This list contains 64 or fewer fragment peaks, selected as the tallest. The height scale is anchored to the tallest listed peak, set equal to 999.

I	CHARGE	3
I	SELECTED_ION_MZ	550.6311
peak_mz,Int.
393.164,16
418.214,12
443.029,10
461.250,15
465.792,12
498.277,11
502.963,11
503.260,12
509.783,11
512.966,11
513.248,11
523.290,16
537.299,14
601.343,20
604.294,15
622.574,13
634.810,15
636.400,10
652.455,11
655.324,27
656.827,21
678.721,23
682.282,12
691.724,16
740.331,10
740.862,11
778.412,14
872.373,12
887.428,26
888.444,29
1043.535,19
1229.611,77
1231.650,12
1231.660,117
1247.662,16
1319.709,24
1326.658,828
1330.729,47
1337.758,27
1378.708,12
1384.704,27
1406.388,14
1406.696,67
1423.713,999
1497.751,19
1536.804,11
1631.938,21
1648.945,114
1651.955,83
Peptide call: LLPPWRPWWWGR [99%]
Monoisotopic mass: 1648.8779 Da
Explained intensity: 70%
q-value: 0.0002
Protein: Zinc finger HIT domain-containing protein 2 (Znhit2, Q9QY66)
Position in protein: 122-133
Residues the ladder does not order: P7-W8, W10-R12
Fragment ions: y10 at 1423.713, y9 at 1326.658, y8 at 1229.611, y10-NH3 at 1406.696, y9-NH3(2+) at 655.324, y6 at 887.428, y7 at 1043.535, y4 at 604.294, y3 at 418.214, y11 at 1536.804

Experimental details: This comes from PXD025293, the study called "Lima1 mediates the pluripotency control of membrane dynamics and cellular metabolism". Taxonomy: Mus musculus. Sample conditions: treatment: proximity-dependent biotinylation of Lima1 interactors; extract: anti-biotin antibody enrichment of biotinylated peptides. Cleavage enzyme: trypsin. Analysis was carried out on timsTOF Pro. Fragment m/z values are singly charged equivalents where a charge could be assigned, and as recorded otherwise.